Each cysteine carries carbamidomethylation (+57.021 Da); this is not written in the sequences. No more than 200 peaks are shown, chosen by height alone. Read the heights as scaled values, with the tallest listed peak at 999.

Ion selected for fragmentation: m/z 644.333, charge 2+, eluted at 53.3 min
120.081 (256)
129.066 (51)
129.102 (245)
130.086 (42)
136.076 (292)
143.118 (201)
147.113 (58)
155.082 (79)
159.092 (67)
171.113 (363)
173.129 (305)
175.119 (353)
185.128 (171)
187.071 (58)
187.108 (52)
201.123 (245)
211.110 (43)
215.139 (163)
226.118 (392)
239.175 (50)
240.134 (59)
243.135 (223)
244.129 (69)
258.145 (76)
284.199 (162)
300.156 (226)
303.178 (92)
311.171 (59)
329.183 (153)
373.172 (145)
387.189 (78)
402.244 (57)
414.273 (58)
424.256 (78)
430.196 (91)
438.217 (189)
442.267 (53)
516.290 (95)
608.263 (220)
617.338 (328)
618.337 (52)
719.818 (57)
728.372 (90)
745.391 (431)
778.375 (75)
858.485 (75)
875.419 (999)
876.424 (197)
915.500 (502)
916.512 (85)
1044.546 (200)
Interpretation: [Carbamyl]-SLEGLQTNVQR - 0.90
Mods: carbamylation on the N-terminus
Intensity explained: 37%
Backbone bonds with an ion: 9 of 10
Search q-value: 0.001
Order not shown by the fragments: S1-L2
Explained peaks: 915.500 [y8]; 745.391 [y6]; 226.118 [b2-H2O]; 175.119 [y1]; 617.338 [y5]; 300.156 [internal LEG]; 1044.546 [y9]; 373.172 [b3]; 516.290 [y4]; 303.178 [y2]; 430.196 [b4]; 728.372 [y6-NH3]; 916.512 [y8 isotope]; 858.485 [y7]; 244.129 [b2]; 402.244 [y3]; 618.337 [y5 isotope]

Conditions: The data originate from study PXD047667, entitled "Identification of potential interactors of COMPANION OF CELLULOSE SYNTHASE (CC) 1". Source organism: Arabidopsis thaliana. Conditions of this sample: material: seedlings; time: 10 days growth; medium: liquid half-strength Murashige and Skoog with 1% sucrose; extract: microsomal fraction, anti-GFP immunoprecipitation. Peptides were produced with trypsin as the protease. Acquired on Q Exactive HF with HCD.